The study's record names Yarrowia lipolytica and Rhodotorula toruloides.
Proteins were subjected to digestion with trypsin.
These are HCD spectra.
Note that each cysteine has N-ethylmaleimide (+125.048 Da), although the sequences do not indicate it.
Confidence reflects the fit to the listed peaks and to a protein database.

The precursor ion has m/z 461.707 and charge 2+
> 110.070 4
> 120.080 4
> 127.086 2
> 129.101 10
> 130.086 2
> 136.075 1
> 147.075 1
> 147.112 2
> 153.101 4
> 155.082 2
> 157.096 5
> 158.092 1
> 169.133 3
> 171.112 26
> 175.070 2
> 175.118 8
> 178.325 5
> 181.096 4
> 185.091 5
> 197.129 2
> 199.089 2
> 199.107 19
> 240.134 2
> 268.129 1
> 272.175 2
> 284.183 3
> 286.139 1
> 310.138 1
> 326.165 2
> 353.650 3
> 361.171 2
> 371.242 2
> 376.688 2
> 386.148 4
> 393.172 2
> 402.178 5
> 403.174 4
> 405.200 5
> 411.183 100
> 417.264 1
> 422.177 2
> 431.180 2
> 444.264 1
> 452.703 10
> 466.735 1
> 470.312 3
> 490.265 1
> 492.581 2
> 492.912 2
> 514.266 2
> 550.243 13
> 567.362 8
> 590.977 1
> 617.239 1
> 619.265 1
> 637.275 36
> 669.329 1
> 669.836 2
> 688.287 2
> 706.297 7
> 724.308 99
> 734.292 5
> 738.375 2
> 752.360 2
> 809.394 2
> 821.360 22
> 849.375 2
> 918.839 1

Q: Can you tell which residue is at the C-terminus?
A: Arginine (R)

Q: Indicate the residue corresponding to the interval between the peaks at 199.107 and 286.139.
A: The gap is 87.032, which matches serine (S), residue mass 87.032.

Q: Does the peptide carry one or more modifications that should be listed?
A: None to report.

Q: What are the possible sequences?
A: TPSSFCR
Probability correct: 99%

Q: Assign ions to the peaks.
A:
imm(F) 120.080
internal SS-CO 147.075
internal PS-CO 157.096
y1-NH3 158.092
a2 171.112
internal SS 175.070
y1 175.118
b2-H2O 181.096
internal PS 185.091
b2 199.107
b3-H2O 268.129
b3 286.139
y4-H2O^2 310.138
y5-H2O^2 353.650
y2-NH3 386.148
y6-H2O^2 402.178
y2 403.174
y6^2 411.183
precursor-H2O^2 452.703
y3 550.243
y4-H2O 619.265
y4 637.275
y5-H2O 706.297
y5 724.308
y6 821.360